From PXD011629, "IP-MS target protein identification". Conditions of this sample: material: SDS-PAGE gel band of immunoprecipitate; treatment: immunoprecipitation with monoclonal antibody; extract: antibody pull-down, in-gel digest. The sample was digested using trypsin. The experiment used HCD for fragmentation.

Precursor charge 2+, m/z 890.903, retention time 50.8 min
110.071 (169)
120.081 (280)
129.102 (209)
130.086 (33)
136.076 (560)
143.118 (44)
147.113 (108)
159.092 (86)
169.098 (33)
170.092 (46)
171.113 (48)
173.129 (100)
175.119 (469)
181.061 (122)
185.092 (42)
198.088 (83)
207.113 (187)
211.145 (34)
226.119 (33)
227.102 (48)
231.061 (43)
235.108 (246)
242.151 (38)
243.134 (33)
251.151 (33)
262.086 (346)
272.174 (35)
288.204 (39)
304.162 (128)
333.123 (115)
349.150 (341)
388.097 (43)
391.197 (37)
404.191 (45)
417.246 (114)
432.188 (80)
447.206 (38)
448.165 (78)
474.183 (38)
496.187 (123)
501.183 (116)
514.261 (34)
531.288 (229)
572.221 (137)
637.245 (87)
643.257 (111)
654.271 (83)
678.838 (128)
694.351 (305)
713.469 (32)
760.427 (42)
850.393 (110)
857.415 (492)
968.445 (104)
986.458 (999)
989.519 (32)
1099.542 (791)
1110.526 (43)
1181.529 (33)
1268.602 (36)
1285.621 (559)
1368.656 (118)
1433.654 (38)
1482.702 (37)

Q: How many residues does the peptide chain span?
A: 13 amino acid residues.

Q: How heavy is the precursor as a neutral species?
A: First m/z − 1.00728, then × 2: 1779.791 Da.

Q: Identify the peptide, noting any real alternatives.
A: YANM[Oxidation]WLEYYNLER (0.99)

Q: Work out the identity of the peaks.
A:
imm(Y)	136.08
imm(W)	159.09
y1	175.12
a2	207.11
b2	235.11
internal LE	243.13
internal NM[Oxidation]	262.09
y2	304.16
internal ANM[Oxidation]	333.12
b3	349.15
internal YNL	391.20
y3	417.25
b4-CH4SO	432.19
internal M[Oxidation]WL	447.21
internal NM[Oxidation]W	448.17
b4	496.19
y4-NH3	514.26
y4	531.29
y5	694.35
y6	857.42
y7-H2O	968.45
y7	986.46
y8	1099.54
y9-NH3	1268.60
y9	1285.62
y10-CH4SO	1368.66
y11-CH4SO	1482.70

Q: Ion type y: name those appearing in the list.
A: y1, y2, y3, y4, y5, y6, y7, y8 and y9.

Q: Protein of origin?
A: Spliceosome associated factor 3, U4/U6 recycling protein (sart3, B3DJT0, Danio rerio), residues 487 to 499; number of other genes with the same peptide: 1.

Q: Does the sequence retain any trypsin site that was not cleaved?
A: None were missed.